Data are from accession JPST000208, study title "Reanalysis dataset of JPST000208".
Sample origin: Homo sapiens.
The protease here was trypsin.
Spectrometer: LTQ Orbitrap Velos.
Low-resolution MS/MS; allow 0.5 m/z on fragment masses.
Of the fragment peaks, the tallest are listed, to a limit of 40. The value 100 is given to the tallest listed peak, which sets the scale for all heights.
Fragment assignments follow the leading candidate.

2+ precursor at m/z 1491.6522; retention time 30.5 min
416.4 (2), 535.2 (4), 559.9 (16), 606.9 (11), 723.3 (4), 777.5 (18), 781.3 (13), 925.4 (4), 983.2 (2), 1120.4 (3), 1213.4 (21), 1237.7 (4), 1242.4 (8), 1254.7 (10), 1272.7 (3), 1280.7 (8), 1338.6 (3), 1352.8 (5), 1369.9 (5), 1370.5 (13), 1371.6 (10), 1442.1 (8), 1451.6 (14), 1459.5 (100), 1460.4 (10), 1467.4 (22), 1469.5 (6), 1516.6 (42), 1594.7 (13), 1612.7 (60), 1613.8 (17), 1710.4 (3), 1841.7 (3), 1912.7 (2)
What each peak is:
| m/z | ion |
|---|---|
| 416.4 | y3 +LQR |
| 781.3 | y6 +YSD |
| 983.2 | y8 +SD |
| 1254.7 | y11 +PSS |
| 1612.7 | y14 +PC[Carbamidomethyl]T |
| 1841.7 | y16 +TQ |
| 723.3 | b7 |
| 925.4 | b9 +TT |
| 1242.4 | b12 +SET |
| 1370.5 | b13 +Q |
| 1467.4 | b14 +P |
| 1912.7 | b18 |
| 1338.6 | y12-NH3 |
| 1594.7 | y14-H2O |
| 1352.8 | b13-H2O |
| 1371.6 | b13 isotope |
| 1613.8 | y14 isotope |
Likeliest peptide: M[Oxidation]KSSSSVTTSETQPC[Carbamidomethyl]TPSSSDYSDLQR
ID confidence: 90%
Molecular formula: C118H192N34O52S2
Monoisotopic mass: 2981.2866 Da
Error: +1.1 ppm
Share of listed intensity explained: 41%
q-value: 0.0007
Protein match: Vasodilator-stimulated phosphoprotein (VASP, P50552)
Protein positions: 320-346
Species: Homo sapiens